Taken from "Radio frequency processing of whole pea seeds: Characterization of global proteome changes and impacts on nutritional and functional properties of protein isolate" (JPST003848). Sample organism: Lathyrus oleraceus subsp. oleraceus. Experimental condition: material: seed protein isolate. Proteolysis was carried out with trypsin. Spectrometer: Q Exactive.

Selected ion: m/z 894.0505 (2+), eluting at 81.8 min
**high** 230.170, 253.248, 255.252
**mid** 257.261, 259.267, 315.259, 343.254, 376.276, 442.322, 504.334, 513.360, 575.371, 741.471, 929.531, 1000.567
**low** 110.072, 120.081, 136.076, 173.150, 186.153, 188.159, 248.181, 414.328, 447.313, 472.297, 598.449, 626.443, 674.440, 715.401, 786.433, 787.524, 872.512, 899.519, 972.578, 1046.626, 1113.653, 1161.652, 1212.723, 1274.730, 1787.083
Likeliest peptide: [+229.1629]-LVALDMGALVAGAK[+229.1629]
Match probability: 0.99
Precursor error: +4.0 ppm; Share of listed intensity explained: 58%; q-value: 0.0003; Protein match: Chaperone protein ClpB1 (KIW84_041583, A0A9D4XD03); Residues: 238-251; Stretches of unproven order: none
Peak assignments: [(376.276, "y1"), (447.313, "y2"), (504.334, "y3"), (575.371, "y4"), (674.440, "y5"), (787.524, "y6"), (1046.626, "y9"), (1161.652, "y10"), (1274.730, "y11"), (343.254, "b1"), (442.322, "b2"), (513.360, "b3"), (626.443, "b4"), (741.471, "b5"), (872.512, "b6"), (929.531, "b7"), (1000.567, "b8"), (1113.653, "b9"), (1212.723, "b10"), (315.259, "a1"), (414.328, "a2"), (598.449, "a4"), (972.578, "a8"), (1787.083, "parent"), (230.170, "tag ion")]